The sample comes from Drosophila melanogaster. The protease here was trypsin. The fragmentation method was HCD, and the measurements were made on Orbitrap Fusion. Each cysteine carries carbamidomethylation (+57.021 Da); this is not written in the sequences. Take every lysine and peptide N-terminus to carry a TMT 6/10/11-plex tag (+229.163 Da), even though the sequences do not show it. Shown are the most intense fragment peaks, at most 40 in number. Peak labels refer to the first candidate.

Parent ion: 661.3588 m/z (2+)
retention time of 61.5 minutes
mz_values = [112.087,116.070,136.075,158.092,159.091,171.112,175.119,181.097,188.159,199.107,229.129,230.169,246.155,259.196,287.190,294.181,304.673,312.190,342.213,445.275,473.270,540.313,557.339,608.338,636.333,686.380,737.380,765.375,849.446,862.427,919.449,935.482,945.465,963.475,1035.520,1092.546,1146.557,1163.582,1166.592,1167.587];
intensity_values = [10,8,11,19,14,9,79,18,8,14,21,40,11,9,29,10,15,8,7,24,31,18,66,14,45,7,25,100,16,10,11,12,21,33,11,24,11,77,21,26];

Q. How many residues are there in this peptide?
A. It contains 9 residues.

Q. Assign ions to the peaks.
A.
ion	m/z
imm R-NH3	112.087
imm Y	136.075
y_1-NH3	158.092
imm W	159.091
PT-CO internal	171.112
y_1	175.119
PT-H2O internal	181.097
PT internal	199.107
y_2-NH3	229.129
tag ion	230.169
y_2	246.155
a_1	259.196
b_1	287.190
PTI-H2O internal	294.181
PTI internal	312.190
y_3-NH3	342.213
a_2	445.275
b_2	473.270
y_5-NH3	540.313
y_5	557.339
a_3	608.338
b_3	636.333
y_6	686.380
a_4	737.380
b_4	765.375
y_7	849.446
b_5	862.427
a_6	935.482
b_6-H2O	945.465
b_6	963.475
y_8	1035.520

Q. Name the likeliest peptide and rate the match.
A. GWYEPTIAR
Conf.: near certain
Also possible: none found

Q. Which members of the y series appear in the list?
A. y1, y2, y5, y6, y7 and y8.

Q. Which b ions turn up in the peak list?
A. b1, b2, b3, b4, b5 and b6.

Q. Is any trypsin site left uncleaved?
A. There are none.

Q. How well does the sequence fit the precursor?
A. Against the calculated m/z of 661.3587, the error is +0.1 ppm.